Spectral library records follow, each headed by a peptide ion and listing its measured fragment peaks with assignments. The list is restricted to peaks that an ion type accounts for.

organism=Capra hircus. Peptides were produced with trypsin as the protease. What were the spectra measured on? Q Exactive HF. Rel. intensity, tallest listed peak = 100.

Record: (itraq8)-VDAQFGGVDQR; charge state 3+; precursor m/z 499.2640
101.071 27 Q immonium
112.087 4 R-NH3 immonium
129.102 8 int(GV-CO)
157.095 3 int(GV)
158.092 5 y1-NH3
159.076 12 int(DA-CO)
175.119 21 y1
177.102 3 int(FG-CO)
187.071 9 int(DA)
200.104 4 int(AQ)
205.098 4 int(FG)
214.119 3 int(GGV)
215.102 5 int(VD)
244.093 5 int(DQ)
262.120 5 int(FGG)
285.167 6 y2-H2O
286.151 15 y2-NH3
303.178 97 y2
329.146 4 int(GGVD)
376.288 6 a1
401.179 5 y3-NH3
404.277 37 b1
418.205 10 y3
517.274 3 y4
519.304 100 b2
562.346 6 a3
574.295 14 y5
590.342 26 b3
614.287 3 y6-NH3
631.316 50 y6
690.407 7 a4
718.400 21 b4
778.384 22 y7
889.420 7 y8-NH3
Chance of being right: 0.99

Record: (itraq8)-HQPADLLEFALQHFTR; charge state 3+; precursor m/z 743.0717
101.071 27 Q immonium
102.055 14 E immonium
110.071 45 H immonium
169.097 9 int(PA)
175.119 23 y1
284.123 46 int(PAD)
285.667 47 b2^2
414.273 11 a1
418.710 9 b5-NH3^2
423.236 10 y3
427.226 100 b5^2
442.272 53 b1
483.769 36 b6^2
542.331 10 a2
543.259 8 y4-NH3
560.293 16 y4
570.326 59 b2
671.332 8 y5-NH3
688.355 23 y5
801.439 18 y6
853.445 23 b5
872.475 24 y7
966.529 11 b6
1019.542 29 y8
1148.593 13 y9
1261.686 8 y10
1262.678 10 y10 13C
Chance of being right: 0.90

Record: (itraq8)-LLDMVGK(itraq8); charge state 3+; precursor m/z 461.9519
104.053 46 M immonium
219.080 4 int(DM-CO)
229.118 5 int(LD)
247.075 3 int(DM)
305.208 16 whole tag
390.298 4 a1
418.293 46 b1
451.315 14 y1
503.385 2 a2
508.336 48 y2
531.377 11 b2
607.400 7 y3
646.404 100 b3
738.450 2 y4
749.448 5 a4
777.439 8 b4
Chance of being right: 0.99